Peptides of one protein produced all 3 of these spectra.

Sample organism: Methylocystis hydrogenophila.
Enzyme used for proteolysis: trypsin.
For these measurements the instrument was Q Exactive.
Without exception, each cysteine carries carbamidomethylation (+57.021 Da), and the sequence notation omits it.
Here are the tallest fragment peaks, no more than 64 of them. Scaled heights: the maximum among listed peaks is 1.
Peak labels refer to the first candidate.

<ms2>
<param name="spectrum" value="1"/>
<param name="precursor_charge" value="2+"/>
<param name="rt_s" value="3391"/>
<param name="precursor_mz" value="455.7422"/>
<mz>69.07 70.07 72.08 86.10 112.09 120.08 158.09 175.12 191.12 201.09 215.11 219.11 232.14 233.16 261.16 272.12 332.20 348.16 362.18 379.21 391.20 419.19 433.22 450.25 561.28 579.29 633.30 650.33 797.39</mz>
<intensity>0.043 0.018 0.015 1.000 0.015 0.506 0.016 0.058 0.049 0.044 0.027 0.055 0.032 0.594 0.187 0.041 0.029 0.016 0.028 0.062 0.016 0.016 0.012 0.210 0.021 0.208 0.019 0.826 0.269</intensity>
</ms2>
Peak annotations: y(1) +R (175.12) | y(2) +G (232.14) | y(3) +F (379.21) | y(4) +A (450.25) | y(5) +E (579.29) | y(6) +A (650.33) | y(7) +F (797.39) | b(2) +IF (261.16) | b(3) +A (332.20) | y(1)-NH3 (158.09) | y(2)-NH3 (215.11) | y(3)-NH3 (362.18) | y(4)-NH3 (433.22) | y(5)-H2O (561.28) | y(6)-NH3 (633.30) | a(2) (233.16) | FA-CO internal (191.12) | AE internal (201.09) | FA internal (219.11) | AEA internal (272.12) | FAE internal (348.16) | FAEA internal (419.19) | imm L/I (86.10) | imm R-NH3 (112.09) | imm F (120.08)
Peptide candidates:
#1 IFAEAFGR (confidence 99%)

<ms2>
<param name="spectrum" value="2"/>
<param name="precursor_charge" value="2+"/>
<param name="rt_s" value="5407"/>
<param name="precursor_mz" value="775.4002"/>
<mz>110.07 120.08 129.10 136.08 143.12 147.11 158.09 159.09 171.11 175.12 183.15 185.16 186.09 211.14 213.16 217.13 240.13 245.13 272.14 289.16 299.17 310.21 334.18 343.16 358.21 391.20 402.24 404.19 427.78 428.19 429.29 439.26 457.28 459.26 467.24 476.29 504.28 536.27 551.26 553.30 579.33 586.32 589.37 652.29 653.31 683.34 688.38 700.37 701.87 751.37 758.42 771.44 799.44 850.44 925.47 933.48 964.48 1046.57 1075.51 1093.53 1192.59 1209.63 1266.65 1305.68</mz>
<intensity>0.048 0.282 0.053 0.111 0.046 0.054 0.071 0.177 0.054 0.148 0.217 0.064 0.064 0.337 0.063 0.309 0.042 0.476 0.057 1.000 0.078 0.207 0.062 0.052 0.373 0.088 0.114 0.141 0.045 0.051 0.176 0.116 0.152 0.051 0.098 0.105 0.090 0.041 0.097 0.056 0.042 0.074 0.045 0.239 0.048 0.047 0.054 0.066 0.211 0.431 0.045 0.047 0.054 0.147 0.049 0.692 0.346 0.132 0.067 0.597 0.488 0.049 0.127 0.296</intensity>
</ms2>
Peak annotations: y(1) +R (175.12) | y(2) +N (289.16) | y(3) +D (404.19) | y(4) +F (551.26) | y(6) +VT (751.37) | y(7) +V (850.44) | y(8) +N (964.48) | y(9) +E (1093.53) | y(10) +V (1192.59) | y(11) +L (1305.68) | y(12)++ +P (701.87) | b(2) +FP (245.13) | b(3) +L (358.21) | b(4) +V (457.28) | b(5) +E (586.32) | b(6) +N (700.37) | b(7) +V (799.44) | y(1)-NH3 (158.09) | y(2)-NH3 (272.14) | y(9)-H2O (1075.51) | b(6)-NH3 (683.34) | a(2) (217.13) | a(4) (429.29) | a(7) (771.44) | PL-CO internal (183.15) | LV-CO internal (185.16) | PL internal (211.14) | LV internal (213.16) | PLV internal (310.21) | VEN internal (343.16) | PLVE internal (439.26) | PLVEN internal (553.30) | imm F (120.08)
Peptide candidates:
#1 FPLVENVVTFDNR (confidence 99%)
Looks chimeric with: LGIGYLPQEASVFR, 2+, precursor 775.42. Ions: b(2) (171.11) | b(5) (504.28) | y(5) (579.33) | y(8) (933.48) | y(9) (1046.57) | y(11) (1266.65)

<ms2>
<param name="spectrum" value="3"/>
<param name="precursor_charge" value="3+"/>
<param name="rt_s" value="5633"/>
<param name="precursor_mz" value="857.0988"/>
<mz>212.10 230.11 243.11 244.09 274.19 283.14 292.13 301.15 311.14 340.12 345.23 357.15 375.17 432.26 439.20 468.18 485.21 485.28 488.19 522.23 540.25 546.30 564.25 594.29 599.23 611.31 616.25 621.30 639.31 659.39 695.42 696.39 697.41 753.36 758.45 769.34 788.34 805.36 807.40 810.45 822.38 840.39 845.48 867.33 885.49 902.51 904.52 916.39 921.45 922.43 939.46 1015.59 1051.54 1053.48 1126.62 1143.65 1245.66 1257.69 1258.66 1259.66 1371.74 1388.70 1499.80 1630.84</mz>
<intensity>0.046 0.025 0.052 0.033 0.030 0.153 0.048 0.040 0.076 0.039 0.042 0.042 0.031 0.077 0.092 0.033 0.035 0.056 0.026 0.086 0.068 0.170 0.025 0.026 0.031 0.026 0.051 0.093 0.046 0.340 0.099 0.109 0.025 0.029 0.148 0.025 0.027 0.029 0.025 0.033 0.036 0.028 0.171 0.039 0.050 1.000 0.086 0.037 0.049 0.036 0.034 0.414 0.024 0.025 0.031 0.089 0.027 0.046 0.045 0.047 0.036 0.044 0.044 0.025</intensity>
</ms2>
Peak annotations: y(2) +VR (274.19) | y(3) +A (345.23) | y(4) +S (432.26) | y(5) +N (546.30) | y(6) +L (659.39) | y(7) +V (758.45) | y(8) +S (845.48) | y(9) +G (902.51) | y(10) +L (1015.59) | y(11) +Q (1143.65) | y(12) +N (1257.69) | y(13) +N (1371.74) | y(15) +GA (1499.80) | y(16) +M (1630.84) | b(2) +FY (311.14) | b(3) +Q (439.20) | b(4) +T (540.25) | b(5) +V (639.31) | b(6) +N (753.36) | b(7) +S (840.39) | b(8) +V (939.46) | y(9)-NH3 (885.49) | y(11)-NH3 (1126.62) | y(16)-NH3++ (807.40) | b(4)-H2O (522.23) | b(5)-H2O (621.30) | b(7)-H2O (822.38) | b(8)-H2O (921.45) | b(8)-NH3 (922.43) | b(9)-NH3 (1053.48) | a(2) (283.14) | QT-H2O internal (212.10) | QT internal (230.11) | NQ internal (243.11) | YQ internal (292.13) | VNS internal (301.15)
Peptide candidates:
#1 FYQTVNSVMGANNQLGSVLNSAVR (confidence 99%)

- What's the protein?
  Protein HflC (hflC, A0ABX6EMV3, Methylocystis rosea).

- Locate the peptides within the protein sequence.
  FPLVENVVTFDNR (57-69), FYQTVNSVMGANNQLGSVLNSAVR (104-127), IFAEAFGR (242-249).

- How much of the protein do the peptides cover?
  45 of 308 residues covered (15%).